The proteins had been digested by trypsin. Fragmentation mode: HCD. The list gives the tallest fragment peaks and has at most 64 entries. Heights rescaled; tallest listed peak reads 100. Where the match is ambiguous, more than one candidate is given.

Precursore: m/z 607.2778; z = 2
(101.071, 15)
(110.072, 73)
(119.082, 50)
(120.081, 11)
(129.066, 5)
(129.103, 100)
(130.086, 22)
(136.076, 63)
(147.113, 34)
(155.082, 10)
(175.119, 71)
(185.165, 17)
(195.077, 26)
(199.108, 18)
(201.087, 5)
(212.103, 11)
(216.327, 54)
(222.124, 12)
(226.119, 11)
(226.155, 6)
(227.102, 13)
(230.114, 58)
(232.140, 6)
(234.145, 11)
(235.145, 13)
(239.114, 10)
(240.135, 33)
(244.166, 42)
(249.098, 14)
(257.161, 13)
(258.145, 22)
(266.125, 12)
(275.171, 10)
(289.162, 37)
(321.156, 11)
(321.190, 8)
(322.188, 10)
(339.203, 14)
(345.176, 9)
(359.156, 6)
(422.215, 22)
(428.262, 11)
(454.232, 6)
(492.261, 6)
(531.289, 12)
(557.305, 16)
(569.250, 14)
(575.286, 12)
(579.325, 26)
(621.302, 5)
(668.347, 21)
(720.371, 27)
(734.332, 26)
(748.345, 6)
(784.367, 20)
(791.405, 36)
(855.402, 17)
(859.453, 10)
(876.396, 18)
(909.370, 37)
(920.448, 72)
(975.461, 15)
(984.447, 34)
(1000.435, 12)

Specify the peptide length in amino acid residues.
10 residues long.

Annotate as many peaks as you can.
y1 +R (175.119); y4 +M(ox)AV (492.261); y5 +E (621.302); y6 +Y (784.367); y7 +A (855.402); y8 +E (984.447); b2 +TQ (230.114); b3 +E (359.156); y2-NH3 (257.161); y4-CH4SO (428.262); y5-CH4SO (557.305); y6-CH4SO (720.371); y7-CH4SO (791.405); y8-CH4SO (920.448); b2-H2O (212.103); immonium Q (101.071); immonium Y (136.076)

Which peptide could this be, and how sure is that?
TQEAYEM(ox)AVR (near certain, 99%)

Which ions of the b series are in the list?
b2 and b3.

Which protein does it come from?
Pseudouridylate synthase TRUB2, mitochondrial (TRUB2, O95900, Homo sapiens), residues 186 to 195.

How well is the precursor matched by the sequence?
Since the calculated m/z is 607.2795, the error works out to -2.8 ppm.